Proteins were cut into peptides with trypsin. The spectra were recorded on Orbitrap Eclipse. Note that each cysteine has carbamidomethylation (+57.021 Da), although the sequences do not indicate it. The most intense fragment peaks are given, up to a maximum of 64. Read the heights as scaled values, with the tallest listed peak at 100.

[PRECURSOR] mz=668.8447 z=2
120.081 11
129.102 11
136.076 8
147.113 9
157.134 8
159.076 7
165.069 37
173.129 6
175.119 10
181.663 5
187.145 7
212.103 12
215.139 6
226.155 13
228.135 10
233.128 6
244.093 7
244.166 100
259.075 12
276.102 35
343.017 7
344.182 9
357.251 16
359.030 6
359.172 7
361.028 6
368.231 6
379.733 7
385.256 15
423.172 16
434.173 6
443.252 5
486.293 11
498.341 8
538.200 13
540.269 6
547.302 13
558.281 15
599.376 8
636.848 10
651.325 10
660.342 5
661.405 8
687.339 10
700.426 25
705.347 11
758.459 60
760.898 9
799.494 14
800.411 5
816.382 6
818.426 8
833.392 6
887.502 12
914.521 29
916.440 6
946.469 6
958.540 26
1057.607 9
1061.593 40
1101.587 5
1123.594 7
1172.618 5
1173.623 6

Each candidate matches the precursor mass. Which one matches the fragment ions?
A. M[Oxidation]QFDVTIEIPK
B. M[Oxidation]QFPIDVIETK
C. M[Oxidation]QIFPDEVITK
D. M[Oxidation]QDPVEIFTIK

Answer A: M[Oxidation]QFDVTIEIPK.

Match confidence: 0.99
Annotated peaks:
* 244.166 = y2
* 1061.593 = y9
* 276.102 = b2
* 914.521 = y8
* 700.426 = y6
* 423.172 = b3
* 357.251 = y3
* 799.494 = y7
* 538.200 = b4
* 226.155 = y2-H2O
* 212.103 = b2-CH4SO
* 259.075 = b2-NH3
* 129.102 = y1-H2O
* 120.081 = F immonium
* 486.293 = y4
* 636.848 = precursor-CH4SO^2
* 147.113 = y1
* 344.182 = int(TIE)
* 599.376 = y5
* 359.172 = b3-CH4SO
* 187.145 = int(TI-CO)
* 1173.623 = y10-NH3 iso1
* 916.440 = b8-CH4SO
* 833.392 = b7-H2O
* 215.139 = int(TI)
* 1172.618 = y10-NH3
* 443.252 = int(VTIE)
Likely also present: VQTAITM[Oxidation]GQVAEPYLPLR/3 at m/z 668.36, with y1 175.119, b2 228.135, y3 385.256, y4 498.341, y5 661.405, y6 758.459, y7 887.502, b9 946.469, y8 958.540, y9 1057.607